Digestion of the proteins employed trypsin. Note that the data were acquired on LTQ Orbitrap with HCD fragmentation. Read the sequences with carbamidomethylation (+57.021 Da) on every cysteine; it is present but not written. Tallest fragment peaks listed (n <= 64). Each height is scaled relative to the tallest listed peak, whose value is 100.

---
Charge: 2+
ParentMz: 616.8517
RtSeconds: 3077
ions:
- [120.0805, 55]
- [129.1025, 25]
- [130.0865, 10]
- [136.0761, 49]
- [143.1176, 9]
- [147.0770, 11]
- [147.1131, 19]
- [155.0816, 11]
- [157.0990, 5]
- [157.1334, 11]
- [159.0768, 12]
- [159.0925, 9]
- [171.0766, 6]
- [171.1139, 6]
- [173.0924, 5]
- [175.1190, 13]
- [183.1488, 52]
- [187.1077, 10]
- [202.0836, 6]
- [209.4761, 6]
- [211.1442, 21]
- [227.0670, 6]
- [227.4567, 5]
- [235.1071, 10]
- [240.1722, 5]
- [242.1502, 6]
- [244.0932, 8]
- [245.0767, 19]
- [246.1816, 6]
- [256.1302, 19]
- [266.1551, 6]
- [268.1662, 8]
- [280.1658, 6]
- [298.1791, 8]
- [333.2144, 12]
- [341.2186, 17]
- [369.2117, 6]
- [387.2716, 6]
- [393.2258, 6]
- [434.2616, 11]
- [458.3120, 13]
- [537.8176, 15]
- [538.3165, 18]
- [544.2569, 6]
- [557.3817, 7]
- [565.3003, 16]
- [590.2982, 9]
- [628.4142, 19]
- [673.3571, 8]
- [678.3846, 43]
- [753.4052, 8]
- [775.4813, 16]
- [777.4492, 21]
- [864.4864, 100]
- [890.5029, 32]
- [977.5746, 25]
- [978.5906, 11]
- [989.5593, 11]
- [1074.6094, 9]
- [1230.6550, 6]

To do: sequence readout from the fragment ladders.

In neutral form, the 2+ precursor at m/z 616.8517 has a mass of 1231.689 Da.

From the C-terminus, the y series, with water plus one proton (19.018) as its origin:
y1 147.1131: +128.0953 = K
y2 246.1816: +99.0685 = V
y3 333.2144: +87.0328 = S
y4 434.2616: +101.0472 = T
y5 565.3003: +131.0387 = M
y6 678.3846: +113.0843 = L/I
y7 777.4492: +99.0646 = V
y8 864.4864: +87.0372 = S
y9 977.5746: +113.0882 = L/I
y10 1074.6094: +97.0348 = P
Subtract the last y ion from the whole peptide (MH+): 158.09 = a gap that may be A + S, or G + T (this step gives no order)

b-ion series, N-terminus onward, starting at 1.007 (a proton):
b2 159.0768: +158.0695 = a gap that may be A + S, or G + T (this step gives no order)
b3 256.1302: +97.0534 = P
b4 369.2117: +113.0815 = L/I

Reading, N- to C-terminus: [158.0695 Da]PLSVLMTSVK (unresolved stretches are given as masses). Each L may be isoleucine.

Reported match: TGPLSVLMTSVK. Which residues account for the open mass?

The gap of 158.0695 is TG, calculated 158.069.
Whole peptide: calculated 1231.685 Da, measured 1231.689.

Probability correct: 99%
Ions assigned: y(1)-H2O+ at 129.10; y(1)-NH3+ at 130.09; y(1)+ at 147.11; b(2)+ at 159.08; y(2)+ at 246.18; b(3)+ at 256.13; internal GPL at 268.17; internal PLS-H2O at 280.17; internal PLS at 298.18; y(3)+ at 333.21; a(4)+ at 341.22; b(4)+ at 369.21; y(4)+ at 434.26; y(10)++ at 537.82; y(10)++ M+1 at 538.32; y(5)+ at 565.30; y(6)+ at 678.38; y(7)+ at 777.45; y(8)+ at 864.49; y(9)+ at 977.57; y(10)+ at 1074.61